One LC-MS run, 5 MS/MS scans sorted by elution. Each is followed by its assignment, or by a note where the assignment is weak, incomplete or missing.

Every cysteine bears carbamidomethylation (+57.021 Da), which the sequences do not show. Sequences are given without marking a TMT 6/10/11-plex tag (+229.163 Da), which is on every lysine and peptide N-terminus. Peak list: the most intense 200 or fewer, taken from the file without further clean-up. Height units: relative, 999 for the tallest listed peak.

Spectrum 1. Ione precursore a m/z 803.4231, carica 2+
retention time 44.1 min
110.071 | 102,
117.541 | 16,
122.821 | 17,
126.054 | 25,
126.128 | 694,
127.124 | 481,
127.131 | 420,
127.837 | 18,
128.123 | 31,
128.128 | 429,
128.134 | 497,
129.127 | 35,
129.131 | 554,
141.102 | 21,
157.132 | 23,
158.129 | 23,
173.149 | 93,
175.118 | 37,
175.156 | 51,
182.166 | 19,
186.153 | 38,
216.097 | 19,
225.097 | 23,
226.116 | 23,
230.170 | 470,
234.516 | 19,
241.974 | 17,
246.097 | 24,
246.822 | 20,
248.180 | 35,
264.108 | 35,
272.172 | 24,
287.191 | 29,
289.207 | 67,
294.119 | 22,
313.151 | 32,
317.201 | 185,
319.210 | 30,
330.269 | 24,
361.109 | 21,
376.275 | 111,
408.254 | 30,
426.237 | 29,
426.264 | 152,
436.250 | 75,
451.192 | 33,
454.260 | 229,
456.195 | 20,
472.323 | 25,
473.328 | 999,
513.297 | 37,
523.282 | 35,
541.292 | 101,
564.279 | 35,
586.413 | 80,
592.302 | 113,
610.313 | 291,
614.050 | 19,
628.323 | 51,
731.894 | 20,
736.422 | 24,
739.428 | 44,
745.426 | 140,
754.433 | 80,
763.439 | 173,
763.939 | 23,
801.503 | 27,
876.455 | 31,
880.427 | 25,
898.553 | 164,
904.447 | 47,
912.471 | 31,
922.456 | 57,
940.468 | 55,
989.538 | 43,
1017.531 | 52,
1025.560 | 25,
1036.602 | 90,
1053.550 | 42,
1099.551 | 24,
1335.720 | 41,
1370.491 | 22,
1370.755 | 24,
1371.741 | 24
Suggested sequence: SHSS(+79.97)PSQIPK 0.98
Chemical formula: C61[13C]8H115N16[15N]2O23P
Precursor mass error: -0.8 ppm
Bond coverage: 8 of 9
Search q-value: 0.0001
From protein: Inactive tyrosine-protein kinase PEAK1 (PEAK1, Q9H792)
Species: Homo sapiens
Neutral mass: 1604.832 Da
Marked peaks: 110.07 [H immonium] | 126.13 [reporter ion] | 127.12 [reporter ion] | 127.13 [reporter ion] | 128.12 [reporter ion] | 128.13 [reporter ion] | 128.13 [reporter ion] | 129.13 [reporter ion] | 129.13 [reporter ion] | 216.10 [int. SQ] | 225.10 [int. HS] | 230.17 [whole tag] | 289.21 [a1] | 313.15 [int. PSQ] | 317.20 [b1] | 376.28 [y1] | 426.24 [int. PSQI] | 426.26 [a2] | 436.25 [b2-H2O] | 454.26 [b2] | 473.33 [y2] | 513.30 [a3] | 523.28 [b3-H2O] | 541.29 [b3] | 586.41 [y3] | 610.31 [b4-H3PO4] | 754.43 [precursor-H3PO4++] | 801.50 [y5] | 898.55 [y6] | 922.46 [b7-H3PO4]

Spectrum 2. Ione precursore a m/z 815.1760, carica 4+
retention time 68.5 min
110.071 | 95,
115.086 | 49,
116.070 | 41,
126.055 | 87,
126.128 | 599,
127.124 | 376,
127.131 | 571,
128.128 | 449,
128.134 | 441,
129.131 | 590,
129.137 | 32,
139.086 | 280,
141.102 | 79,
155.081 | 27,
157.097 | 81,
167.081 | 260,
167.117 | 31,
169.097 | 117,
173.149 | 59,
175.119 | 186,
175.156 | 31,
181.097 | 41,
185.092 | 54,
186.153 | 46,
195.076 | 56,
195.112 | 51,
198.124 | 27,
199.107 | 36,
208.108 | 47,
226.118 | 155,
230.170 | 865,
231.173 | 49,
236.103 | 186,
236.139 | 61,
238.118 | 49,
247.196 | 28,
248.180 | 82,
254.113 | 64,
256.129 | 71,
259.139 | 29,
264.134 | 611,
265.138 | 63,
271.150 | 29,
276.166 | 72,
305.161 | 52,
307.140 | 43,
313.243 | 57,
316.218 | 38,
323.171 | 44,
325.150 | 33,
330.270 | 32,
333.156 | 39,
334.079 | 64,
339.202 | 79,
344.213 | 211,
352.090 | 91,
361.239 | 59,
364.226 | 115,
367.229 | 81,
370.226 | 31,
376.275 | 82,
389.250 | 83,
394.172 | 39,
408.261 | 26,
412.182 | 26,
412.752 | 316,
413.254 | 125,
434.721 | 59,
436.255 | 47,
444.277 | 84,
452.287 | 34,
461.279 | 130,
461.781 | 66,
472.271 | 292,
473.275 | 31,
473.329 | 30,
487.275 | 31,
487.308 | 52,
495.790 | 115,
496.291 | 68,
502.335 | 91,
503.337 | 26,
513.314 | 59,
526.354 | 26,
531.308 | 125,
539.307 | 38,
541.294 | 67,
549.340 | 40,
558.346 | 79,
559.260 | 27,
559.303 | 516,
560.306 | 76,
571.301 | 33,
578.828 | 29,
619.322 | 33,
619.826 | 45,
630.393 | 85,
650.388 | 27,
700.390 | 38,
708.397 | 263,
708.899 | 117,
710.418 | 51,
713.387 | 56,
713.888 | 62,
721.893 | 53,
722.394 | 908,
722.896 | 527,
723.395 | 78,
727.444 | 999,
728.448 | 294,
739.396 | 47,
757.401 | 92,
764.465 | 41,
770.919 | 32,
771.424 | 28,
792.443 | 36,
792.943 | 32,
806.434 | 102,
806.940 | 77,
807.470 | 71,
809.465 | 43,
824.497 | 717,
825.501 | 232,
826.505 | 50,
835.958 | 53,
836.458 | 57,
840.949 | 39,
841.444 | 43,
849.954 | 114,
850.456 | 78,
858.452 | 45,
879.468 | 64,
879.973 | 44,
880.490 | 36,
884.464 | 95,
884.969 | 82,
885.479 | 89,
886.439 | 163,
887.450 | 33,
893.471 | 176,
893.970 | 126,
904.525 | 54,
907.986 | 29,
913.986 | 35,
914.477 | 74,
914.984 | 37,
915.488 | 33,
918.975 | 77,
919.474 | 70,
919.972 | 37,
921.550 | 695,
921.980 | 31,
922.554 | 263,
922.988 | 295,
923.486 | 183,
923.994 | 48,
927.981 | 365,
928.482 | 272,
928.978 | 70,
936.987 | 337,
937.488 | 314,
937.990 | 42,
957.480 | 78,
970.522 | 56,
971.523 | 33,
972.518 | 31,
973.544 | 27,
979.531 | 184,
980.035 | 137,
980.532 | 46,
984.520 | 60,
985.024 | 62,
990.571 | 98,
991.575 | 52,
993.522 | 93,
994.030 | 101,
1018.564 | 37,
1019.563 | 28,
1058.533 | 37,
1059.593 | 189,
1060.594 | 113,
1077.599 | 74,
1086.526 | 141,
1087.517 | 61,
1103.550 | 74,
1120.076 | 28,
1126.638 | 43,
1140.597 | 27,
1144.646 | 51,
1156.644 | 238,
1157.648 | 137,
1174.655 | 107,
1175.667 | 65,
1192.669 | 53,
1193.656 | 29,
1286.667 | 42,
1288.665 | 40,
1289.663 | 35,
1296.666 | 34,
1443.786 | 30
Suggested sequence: NQSPTEAEKPASSSLPSS(+79.97)PPPQLLTR 0.95
Chemical formula: C132[13C]8H232N35[15N]2O49P
Precursor mass error: +0.1 ppm
Bond coverage: 22 of 25
From protein: Nuclear pore complex protein Nup88 (NUP88, Q99567)
Species: Homo sapiens
Neutral mass: 3256.675 Da
Marked peaks: 126.13 [reporter ion] | 127.12 [reporter ion] | 127.13 [reporter ion] | 128.13 [reporter ion] | 128.13 [reporter ion] | 129.13 [reporter ion] | 129.14 [reporter ion] | 141.10 [int. PA-CO] | 157.10 [int. SP-CO] | 167.08 [int. SP-H2O] | 167.12 [int. PP-CO] | 169.10 [int. PA] | 175.12 [y1] | 181.10 [int. PT-H2O] | 185.09 [int. SP] | 195.11 [int. PP] | 198.12 [int. PQ-CO] | 199.11 [int. PT] | 226.12 [int. PQ] | 230.17 [whole tag] | 231.17 [whole tag isotope] | 238.12 [int. PAS-H2O] | 256.13 [int. PAS] | 259.14 [y2-NH3] | 276.17 [y2] | 316.22 [a1] | 323.17 [int. PPQ] | 334.08 [int. PSS(+79.97)-H2O] | 339.20 [int. PQL] | 344.21 [b1] | 352.09 [int. PSS(+79.97)] | 364.23 [y6++] | 389.25 [y3] | 412.75 [y7++] | 413.25 [y7++ isotope] | 436.26 [int. PPQL] | 444.28 [a2] | 452.29 [int. PQLL] | 461.28 [y8++] | 461.78 [y8++ isotope] | 472.27 [b2] | 473.28 [b2 isotope] | 487.31 [int. EK] | 495.79 [y9-H3PO4++] | 496.29 [y9-H3PO4++ isotope] | 502.34 [y4] | 503.34 [y4 isotope] | 526.35 [int. KPA] | 531.31 [a3] | 539.31 [y10-H3PO4++] | 541.29 [b3-H2O] | 549.34 [int. PPQLL] | 558.35 [int. AEK] | 559.30 [b3] | 560.31 [b3 isotope] | 630.39 [y5] | 650.39 [int. PPQLLT] | 710.42 [y6-NH3] | 713.39 [b9-H2O++] | 713.89 [b9-NH3++] | 722.39 [b9++] | 722.90 [b9++ isotope] | 723.40 [b9++ 2nd isotope] | 727.44 [y6] | 728.45 [y6 isotope] | 739.40 [b5-H2O] | 757.40 [b5] | 770.92 [b10++] | 771.42 [b10++ isotope] | 806.43 [b11++] | 806.94 [b11++ isotope] | 807.47 [y7-NH3] | 824.50 [y7] | 825.50 [y7 isotope] | 826.51 [y7 2nd isotope] | 840.95 [b12-H2O++] | 841.44 [b12-H2O++ isotope] | 849.95 [b12++] | 850.46 [b12++ isotope] | 858.45 [a6] | 884.46 [b13-H2O++] | 884.97 [b13-H2O++ isotope] | 886.44 [b6] | 887.45 [b6 isotope] | 893.47 [b13++] | 893.97 [b13++ isotope] | 904.53 [y8-NH3] | 921.55 [y8] | 922.55 [y8 isotope] | 927.98 [b14-H2O++] | 928.48 [b14-H2O++ isotope] | 928.98 [b14-H2O++ 2nd isotope] | 936.99 [b14++] | 937.49 [b14++ isotope] | 937.99 [b14++ 2nd isotope] | 957.48 [b7] | 984.52 [b15-H2O++] | 985.02 [b15-H2O++ isotope] | 990.57 [y9-H3PO4] | 991.58 [y9-H3PO4 isotope] | 993.52 [b15++] | 994.03 [b15++ isotope] | 1058.53 [a8] | 1077.60 [y10-H3PO4] | 1086.53 [b8] | 1120.08 [b18-H3PO4++] | 1174.66 [y11-H3PO4] | 1175.67 [y11-H3PO4 isotope] | 1443.79 [b9]

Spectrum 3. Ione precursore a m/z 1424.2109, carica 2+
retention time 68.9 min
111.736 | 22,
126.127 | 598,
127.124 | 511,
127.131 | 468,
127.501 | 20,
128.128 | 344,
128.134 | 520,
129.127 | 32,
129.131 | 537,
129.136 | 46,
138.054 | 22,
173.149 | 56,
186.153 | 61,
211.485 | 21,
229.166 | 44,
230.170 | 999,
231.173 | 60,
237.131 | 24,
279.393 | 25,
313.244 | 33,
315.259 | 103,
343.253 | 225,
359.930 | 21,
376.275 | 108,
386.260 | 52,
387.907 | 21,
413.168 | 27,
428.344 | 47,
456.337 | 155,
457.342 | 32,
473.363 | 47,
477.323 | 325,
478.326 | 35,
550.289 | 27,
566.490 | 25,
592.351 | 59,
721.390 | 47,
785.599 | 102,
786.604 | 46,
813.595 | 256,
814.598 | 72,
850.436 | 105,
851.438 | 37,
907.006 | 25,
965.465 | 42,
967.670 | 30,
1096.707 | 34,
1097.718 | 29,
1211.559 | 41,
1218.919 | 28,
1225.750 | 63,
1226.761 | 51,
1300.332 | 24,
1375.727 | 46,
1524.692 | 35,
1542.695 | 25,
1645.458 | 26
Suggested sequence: LLKPGEEPSEYT(+79.97)DEEDTK 0.85; alternatively LLKPGEEPS(+79.97)EYTDEEDTK 0.10
Chemical formula: C113[13C]12H199N23[15N]3O46P
Precursor mass error: -0.4 ppm
Bond coverage: 12 of 17
From protein: Membrane-associated progesterone receptor component 2 (PGRMC2, O15173)
Species: Homo sapiens
Neutral mass: 2846.407 Da
Marked peaks for the leading candidate: 126.13 [reporter ion] | 127.12 [reporter ion] | 127.13 [reporter ion] | 128.13 [reporter ion] | 128.13 [reporter ion] | 129.13 [reporter ion] | 129.13 [reporter ion] | 129.14 [reporter ion] | 230.17 [whole tag] | 231.17 [whole tag isotope] | 315.26 [a1] | 343.25 [b1] | 376.28 [y1] | 413.17 [int. PGEE] | 428.34 [a2] | 456.34 [b2] | 457.34 [b2 isotope] | 477.32 [y2] | 478.33 [y2 isotope] | 592.35 [y3] | 721.39 [y4] | 785.60 [a3] | 786.60 [a3 isotope] | 813.60 [b3] | 814.60 [b3 isotope] | 850.44 [y5] | 851.44 [y5 isotope] | 965.47 [y6] | 967.67 [b5] | 1096.71 [b6] | 1097.72 [b6 isotope] | 1211.56 [y8-H3PO4] | 1225.75 [b7] | 1226.76 [b7 isotope] | 1524.69 [y11-H3PO4]

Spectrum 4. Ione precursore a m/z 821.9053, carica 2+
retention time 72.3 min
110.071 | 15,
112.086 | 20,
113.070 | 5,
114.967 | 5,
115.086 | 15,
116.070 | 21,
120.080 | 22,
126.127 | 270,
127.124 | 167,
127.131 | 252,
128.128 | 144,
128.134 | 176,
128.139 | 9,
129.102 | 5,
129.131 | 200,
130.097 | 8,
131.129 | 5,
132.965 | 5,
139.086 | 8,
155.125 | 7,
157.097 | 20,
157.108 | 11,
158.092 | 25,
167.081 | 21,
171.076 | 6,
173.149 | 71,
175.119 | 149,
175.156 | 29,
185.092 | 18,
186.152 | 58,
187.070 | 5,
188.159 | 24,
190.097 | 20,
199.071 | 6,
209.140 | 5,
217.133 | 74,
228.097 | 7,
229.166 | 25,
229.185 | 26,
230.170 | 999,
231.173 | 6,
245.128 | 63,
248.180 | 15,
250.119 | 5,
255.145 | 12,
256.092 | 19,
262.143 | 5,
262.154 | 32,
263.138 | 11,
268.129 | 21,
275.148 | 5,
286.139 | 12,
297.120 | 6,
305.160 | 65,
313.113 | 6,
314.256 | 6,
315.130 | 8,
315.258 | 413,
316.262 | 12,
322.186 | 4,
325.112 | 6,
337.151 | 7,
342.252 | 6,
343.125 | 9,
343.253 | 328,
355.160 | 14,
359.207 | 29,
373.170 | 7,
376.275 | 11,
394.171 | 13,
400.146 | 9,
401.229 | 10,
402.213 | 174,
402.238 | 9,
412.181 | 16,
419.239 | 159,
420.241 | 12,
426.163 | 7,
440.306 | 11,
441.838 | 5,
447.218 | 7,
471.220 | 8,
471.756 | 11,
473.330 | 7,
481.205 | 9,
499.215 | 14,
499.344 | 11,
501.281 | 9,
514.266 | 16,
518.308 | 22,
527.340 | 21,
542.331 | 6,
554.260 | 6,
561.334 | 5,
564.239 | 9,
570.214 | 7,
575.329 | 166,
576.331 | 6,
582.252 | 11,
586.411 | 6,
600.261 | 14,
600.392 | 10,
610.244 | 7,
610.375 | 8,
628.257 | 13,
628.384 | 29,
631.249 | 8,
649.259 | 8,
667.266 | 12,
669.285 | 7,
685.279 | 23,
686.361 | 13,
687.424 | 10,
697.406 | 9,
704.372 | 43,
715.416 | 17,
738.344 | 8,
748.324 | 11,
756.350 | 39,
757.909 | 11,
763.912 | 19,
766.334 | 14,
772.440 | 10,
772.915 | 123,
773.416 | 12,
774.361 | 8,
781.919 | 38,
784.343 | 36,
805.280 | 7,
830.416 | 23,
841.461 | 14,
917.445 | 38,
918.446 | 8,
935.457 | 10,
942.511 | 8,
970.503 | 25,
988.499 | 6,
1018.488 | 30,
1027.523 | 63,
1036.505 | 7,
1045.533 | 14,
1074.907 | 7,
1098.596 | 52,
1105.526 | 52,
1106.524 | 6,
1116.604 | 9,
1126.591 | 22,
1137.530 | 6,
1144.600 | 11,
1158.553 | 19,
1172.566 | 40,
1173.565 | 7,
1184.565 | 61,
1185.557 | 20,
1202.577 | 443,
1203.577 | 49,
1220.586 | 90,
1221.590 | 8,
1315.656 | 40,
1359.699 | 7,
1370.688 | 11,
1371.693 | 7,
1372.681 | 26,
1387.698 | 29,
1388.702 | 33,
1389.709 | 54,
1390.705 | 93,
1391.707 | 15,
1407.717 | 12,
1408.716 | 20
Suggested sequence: LPSTSGS(+79.97)EGVPFR 0.99
Chemical formula: C66[13C]4H113N17[15N]O25P
Precursor mass error: -0.4 ppm
Bond coverage: 12 of 12
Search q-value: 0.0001
From protein: Ephrin type-A receptor 2 (EPHA2, P29317)
Species: Homo sapiens
Neutral mass: 1641.796 Da
Marked peaks: 112.09 [R-NH3 immonium] | 120.08 [F immonium] | 126.13 [reporter ion] | 127.12 [reporter ion] | 127.13 [reporter ion] | 128.13 [reporter ion] | 128.13 [reporter ion] | 128.14 [reporter ion] | 129.10 [int. GV-CO] | 129.13 [reporter ion] | 157.10 [int. GV] | 157.11 [y1-H2O] | 158.09 [y1-NH3] | 167.08 [int. PS-H2O] | 175.12 [y1] | 185.09 [int. PS] | 187.07 [int. EG] | 217.13 [int. PF-CO] | 230.17 [whole tag] | 231.17 [whole tag isotope] | 245.13 [int. PF] | 268.13 [int. PST-H2O] | 286.14 [int. PST] | 305.16 [y2-NH3] | 315.26 [a1] | 316.26 [a1 isotope] | 322.19 [y2] | 343.25 [b1] | 373.17 [int. PSTS] | 401.23 [y3-H2O] | 402.21 [y3-NH3] | 419.24 [y3] | 420.24 [y3 isotope] | 440.31 [b2] | 499.34 [a3] | 501.28 [y4-NH3] | 518.31 [y4] | 527.34 [b3] | 575.33 [y5] | 576.33 [y5 isotope] | 600.39 [a4] | 610.38 [b4-H2O] | 628.38 [b4] | 686.36 [y6-H2O] | 687.42 [a5] | 697.41 [b5-H2O] | 704.37 [y6] | 715.42 [b5] | 772.44 [b6] | 772.92 [precursor-H3PO4++] | 773.42 [precursor-H3PO4++ isotope] | 830.42 [y8-H3PO4] | 841.46 [b7-H3PO4] | 917.45 [y9-H3PO4] | 918.45 [y9-H3PO4 isotope] | 970.50 [b8-H3PO4] | 1018.49 [y10-H3PO4] | 1027.52 [b9-H3PO4] | 1105.53 [y11-H3PO4] | 1106.52 [y11-H3PO4 isotope] | 1126.59 [b10-H3PO4] | 1202.58 [y12-H3PO4] | 1203.58 [y12-H3PO4 isotope]

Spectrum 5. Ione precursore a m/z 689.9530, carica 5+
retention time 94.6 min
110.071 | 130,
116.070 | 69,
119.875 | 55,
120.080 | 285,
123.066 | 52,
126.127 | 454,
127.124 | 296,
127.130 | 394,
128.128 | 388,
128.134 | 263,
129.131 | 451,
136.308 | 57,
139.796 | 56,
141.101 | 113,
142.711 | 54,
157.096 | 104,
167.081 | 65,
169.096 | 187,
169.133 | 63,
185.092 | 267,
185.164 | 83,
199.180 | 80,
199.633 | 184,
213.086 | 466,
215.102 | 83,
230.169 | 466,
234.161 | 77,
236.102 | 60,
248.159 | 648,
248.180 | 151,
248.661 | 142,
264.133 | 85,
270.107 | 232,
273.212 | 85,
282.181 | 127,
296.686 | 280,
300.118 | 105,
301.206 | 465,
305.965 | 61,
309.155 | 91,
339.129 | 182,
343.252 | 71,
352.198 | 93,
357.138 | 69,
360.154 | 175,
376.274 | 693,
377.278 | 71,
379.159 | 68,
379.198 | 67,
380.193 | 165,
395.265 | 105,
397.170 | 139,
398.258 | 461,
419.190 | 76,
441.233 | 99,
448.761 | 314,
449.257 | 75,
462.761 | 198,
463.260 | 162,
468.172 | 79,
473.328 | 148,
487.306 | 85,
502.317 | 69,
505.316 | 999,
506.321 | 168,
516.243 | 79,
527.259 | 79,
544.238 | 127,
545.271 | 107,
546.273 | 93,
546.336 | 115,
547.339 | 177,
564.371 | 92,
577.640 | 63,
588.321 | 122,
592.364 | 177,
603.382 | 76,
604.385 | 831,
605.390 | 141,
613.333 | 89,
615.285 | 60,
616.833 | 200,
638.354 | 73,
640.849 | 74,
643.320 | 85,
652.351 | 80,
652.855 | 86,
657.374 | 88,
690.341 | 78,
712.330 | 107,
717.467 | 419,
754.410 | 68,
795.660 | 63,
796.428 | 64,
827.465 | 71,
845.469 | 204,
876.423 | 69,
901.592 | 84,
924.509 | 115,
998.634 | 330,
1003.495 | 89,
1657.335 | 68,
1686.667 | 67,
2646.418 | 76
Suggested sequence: APPPPSS(+79.97)PPPGGAPDGSEPSPDFPALLVEK 0.60; alternatively APPPPS(+79.97)SPPPGGAPDGSEPSPDFPALLVEK 0.25
From protein: Phosphatidylinositol 3-kinase regulatory subunit beta (PIK3R2, O00459)
Species: Homo sapiens
Neutral mass: 3444.729 Da
Marked peaks for the leading candidate: 120.08 [F immonium] | 126.13 [reporter ion] | 127.12 [reporter ion] | 127.13 [reporter ion] | 128.13 [reporter ion] | 128.13 [reporter ion] | 129.13 [reporter ion] | 230.17 [whole tag] | 270.11 [int. PDG] | 273.21 [a1] | 282.18 [int. PAL] | 300.12 [int. SPD] | 301.21 [b1] | 309.16 [int. PPGG] | 357.14 [int. PDGS] | 360.15 [int. PDF] | 376.27 [y1] | 377.28 [y1 isotope] | 379.20 [int. PPPS] | 380.19 [int. PPGGA] | 395.27 [int. PALL] | 397.17 [int. PSPD] | 398.26 [b2] | 487.31 [y2-H2O] | 505.32 [y2] | 506.32 [y2 isotope] | 544.24 [int. PSPDF] | 564.37 [a4] | 592.36 [b4] | 604.39 [y3] | 605.39 [y3 isotope] | 717.47 [y4] | 845.47 [b7-H3PO4] | 901.59 [y6] | 998.63 [y7]

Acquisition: The sample was prepared from Homo sapiens. The sample: material: biliary tract cancer cells; strain: KKU-100; time: 15 min; extract: Fe(III)-IMAC phosphopeptide enrichment. enzyme=trypsin. Instrument | Q Exactive.